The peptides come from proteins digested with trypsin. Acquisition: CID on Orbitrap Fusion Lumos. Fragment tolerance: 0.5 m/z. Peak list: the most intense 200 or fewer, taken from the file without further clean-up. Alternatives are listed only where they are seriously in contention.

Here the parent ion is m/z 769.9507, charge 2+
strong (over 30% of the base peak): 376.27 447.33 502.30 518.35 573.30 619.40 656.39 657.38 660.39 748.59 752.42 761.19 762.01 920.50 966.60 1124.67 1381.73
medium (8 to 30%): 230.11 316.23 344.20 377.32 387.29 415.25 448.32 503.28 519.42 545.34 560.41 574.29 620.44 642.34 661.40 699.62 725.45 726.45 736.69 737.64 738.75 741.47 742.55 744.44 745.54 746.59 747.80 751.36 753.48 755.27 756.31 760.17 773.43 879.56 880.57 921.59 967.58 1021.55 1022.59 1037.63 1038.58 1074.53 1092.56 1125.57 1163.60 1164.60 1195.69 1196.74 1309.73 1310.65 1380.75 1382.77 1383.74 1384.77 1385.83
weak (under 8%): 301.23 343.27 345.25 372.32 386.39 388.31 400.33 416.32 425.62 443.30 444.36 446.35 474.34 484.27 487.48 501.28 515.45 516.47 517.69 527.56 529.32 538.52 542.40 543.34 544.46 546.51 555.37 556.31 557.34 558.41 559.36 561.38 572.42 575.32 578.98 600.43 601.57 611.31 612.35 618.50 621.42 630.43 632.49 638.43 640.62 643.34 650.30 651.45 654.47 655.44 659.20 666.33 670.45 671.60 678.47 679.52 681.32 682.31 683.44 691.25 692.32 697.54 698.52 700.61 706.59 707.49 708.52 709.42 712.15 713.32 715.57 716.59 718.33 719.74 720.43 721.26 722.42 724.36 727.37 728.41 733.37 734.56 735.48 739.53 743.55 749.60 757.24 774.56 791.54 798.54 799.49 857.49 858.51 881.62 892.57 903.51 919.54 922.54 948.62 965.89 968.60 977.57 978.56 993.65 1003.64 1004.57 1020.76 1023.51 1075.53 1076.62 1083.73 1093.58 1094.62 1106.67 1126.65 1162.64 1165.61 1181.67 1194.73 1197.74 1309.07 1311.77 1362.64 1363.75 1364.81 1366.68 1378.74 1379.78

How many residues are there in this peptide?
11 residues long.

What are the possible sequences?
  [TMT6plex]-NASASLFTAAK[TMT6plex] (high)

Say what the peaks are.
376.27 is y1; 447.33 is y2; 518.35 is y3; 619.40 is y4; 879.56 is y6; 966.60 is y7; 1037.63 is y8; 1124.67 is y9; 1195.69 is y10; 344.20 is b1; 415.25 is b2; 502.30 is b3; 573.30 is b4; 660.39 is b5; 773.43 is b6; 920.50 is b7; 1021.55 is b8; 1092.56 is b9; 1163.60 is b10; 501.28 is y3-NH3; 948.62 is y7-H2O; 1106.67 is y9-H2O; 484.27 is b3-H2O; 555.37 is b4-H2O; 642.34 is b5-H2O; 903.51 is b7-NH3; 1074.53 is b9-H2O; 316.23 is a1; 387.29 is a2; 474.34 is a3; 545.34 is a4; 761.19 is p-H2O²⁺; 377.32 is y1 M+1; 416.32 is b2 M+1; 448.32 is y2 M+1; 503.28 is b3 M+1; 574.29 is b4 M+1; 620.44 is y4 M+1; 661.40 is b5 M+1; 774.56 is b6 M+1; 880.57 is y6 M+1; 921.59 is b7 M+1; 967.58 is y7 M+1; 1022.59 is b8 M+1; 1038.58 is y8 M+1; 1093.58 is b9 M+1; 1125.57 is y9 M+1; 1164.60 is b10 M+1; 1196.74 is y10 M+1